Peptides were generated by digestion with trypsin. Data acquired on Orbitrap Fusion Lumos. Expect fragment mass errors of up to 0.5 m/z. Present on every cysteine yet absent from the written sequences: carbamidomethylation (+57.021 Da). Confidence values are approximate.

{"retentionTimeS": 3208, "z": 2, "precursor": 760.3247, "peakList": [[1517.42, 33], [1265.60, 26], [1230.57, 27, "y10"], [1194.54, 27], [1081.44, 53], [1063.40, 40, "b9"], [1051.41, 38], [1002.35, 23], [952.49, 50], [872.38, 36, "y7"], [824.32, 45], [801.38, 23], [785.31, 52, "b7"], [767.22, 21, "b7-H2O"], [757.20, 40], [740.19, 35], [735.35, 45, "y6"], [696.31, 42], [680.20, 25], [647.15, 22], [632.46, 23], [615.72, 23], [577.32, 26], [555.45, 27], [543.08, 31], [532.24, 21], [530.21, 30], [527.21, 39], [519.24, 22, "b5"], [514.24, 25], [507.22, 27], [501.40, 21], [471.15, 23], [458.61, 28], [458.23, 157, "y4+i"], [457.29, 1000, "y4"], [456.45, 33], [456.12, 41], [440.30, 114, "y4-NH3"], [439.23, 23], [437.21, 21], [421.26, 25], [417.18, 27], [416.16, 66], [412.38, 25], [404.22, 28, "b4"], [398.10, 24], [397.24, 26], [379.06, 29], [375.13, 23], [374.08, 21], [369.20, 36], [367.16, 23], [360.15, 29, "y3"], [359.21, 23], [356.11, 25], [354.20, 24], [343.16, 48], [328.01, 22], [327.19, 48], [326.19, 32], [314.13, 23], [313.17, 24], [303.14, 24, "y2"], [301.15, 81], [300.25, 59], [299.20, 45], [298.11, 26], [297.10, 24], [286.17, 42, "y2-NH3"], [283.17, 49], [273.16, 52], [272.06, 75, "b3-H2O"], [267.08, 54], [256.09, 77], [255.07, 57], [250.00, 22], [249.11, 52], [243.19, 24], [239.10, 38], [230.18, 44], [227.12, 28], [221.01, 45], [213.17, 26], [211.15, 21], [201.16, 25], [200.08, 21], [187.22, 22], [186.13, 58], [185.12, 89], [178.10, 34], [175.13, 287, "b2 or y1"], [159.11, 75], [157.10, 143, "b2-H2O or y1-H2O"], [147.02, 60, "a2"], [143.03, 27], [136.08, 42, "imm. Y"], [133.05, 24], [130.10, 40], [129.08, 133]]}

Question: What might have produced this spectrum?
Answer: SSDNDEHYDPGKR [confident, 99%]

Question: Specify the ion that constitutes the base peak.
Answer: The ion observed at m/z 457.29 is y4. It represents the last 4 residues (PGKR), charge 1+.